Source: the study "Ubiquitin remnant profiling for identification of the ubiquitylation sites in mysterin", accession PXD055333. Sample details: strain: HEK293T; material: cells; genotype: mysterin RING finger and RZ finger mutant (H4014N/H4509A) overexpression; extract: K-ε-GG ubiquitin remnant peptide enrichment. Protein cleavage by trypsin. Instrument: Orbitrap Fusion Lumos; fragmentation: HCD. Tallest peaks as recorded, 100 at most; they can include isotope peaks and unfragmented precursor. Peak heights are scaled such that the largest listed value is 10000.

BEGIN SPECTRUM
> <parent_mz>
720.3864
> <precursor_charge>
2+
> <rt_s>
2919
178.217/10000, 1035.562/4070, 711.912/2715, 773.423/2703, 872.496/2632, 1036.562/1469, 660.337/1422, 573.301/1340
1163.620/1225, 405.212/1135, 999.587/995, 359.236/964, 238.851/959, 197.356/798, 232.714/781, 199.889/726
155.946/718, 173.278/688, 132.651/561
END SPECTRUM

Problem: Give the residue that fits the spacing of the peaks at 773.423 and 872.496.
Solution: With a residue mass of 99.068, valine (V) matches the gap of 99.073.

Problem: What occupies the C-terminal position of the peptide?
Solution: R (arginine).

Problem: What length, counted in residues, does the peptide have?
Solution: 10 amino acid residues.

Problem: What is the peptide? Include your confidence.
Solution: IYQYVINK(+114.04)ER
Assignment confidence: firm

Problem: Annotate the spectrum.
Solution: 405.212 -> b3, 573.301 -> y8-H2O²⁺, 660.337 -> y4, 773.423 -> y5, 872.496 -> y6, 1035.562 -> y7, 1036.562 -> y7 M+1, 1163.620 -> y8

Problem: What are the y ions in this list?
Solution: y4, y5, y6, y7 and y8.